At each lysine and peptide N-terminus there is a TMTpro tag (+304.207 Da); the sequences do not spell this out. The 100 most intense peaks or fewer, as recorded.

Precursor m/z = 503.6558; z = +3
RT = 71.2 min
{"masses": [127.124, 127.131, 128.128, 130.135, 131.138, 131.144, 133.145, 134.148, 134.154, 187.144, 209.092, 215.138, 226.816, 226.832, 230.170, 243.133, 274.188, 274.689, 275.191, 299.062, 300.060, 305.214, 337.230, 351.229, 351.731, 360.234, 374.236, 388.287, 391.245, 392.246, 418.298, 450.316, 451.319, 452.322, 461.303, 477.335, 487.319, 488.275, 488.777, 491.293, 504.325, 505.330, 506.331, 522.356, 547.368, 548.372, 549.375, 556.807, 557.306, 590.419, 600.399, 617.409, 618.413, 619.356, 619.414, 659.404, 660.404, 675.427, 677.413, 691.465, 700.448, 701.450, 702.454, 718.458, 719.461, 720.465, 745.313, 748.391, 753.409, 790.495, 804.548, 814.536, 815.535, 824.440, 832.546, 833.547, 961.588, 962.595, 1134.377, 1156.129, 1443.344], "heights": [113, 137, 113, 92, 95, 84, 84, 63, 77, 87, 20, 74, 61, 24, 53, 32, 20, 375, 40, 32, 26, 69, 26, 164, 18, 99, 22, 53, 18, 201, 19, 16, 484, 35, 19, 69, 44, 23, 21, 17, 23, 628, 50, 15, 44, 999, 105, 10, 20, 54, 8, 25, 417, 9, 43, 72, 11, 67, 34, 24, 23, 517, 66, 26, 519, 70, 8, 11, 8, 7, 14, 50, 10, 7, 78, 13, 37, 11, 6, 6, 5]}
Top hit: SIITLEPK
Assignment confidence: high, 99%
Error: -1.0 ppm; Share of listed intensity explained: 85%; Measured neutral mass: 1507.946 Da
Ion assignments: 127.124 tag reporter, 127.131 tag reporter, 128.128 tag reporter, 130.135 tag reporter, 131.138 tag reporter, 131.144 tag reporter, 133.145 tag reporter, 134.148 tag reporter, 134.154 tag reporter, 187.144 int. IT-CO, 215.138 int. IT, 243.133 int. LE, 274.689 y2²⁺, 275.191 y2²⁺ iso1, 305.214 cleaved tag, 392.246 b1, 451.319 y1, 452.322 y1 iso1, 477.335 a2, 487.319 b2-H2O, 505.330 b2, 506.331 b2 iso1, 548.372 y2, 549.375 y2 iso1, 590.419 a3, 600.399 b3-H2O, 618.413 b3, 619.414 b3 iso1, 659.404 y3-H2O, 660.404 y3-H2O iso1, 677.413 y3, 691.465 a4, 701.450 b4-H2O, 702.454 b4-H2O iso1, 719.461 b4, 720.465 b4 iso1, 790.495 y4, 804.548 a5, 814.536 b5-H2O, 815.535 b5-H2O iso1, 832.546 b5, 833.547 b5 iso1, 961.588 b6, 962.595 b6 iso1

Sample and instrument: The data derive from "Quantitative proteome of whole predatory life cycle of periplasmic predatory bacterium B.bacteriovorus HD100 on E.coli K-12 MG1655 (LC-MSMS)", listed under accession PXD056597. The material is from Bdellovibrio bacteriovorus HD100. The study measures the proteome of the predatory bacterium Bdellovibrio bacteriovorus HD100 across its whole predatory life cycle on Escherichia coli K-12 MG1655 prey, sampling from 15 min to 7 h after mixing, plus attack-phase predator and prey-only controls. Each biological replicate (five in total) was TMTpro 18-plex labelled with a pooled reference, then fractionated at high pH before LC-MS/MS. Sample details: strain: HD100 and K-12 MG1655; material: cell pellet; genotype: wild type; medium: Ca/HEPES buffer. The protein sample was treated with trypsin for digestion. The peptides were measured on Orbitrap Fusion Lumos.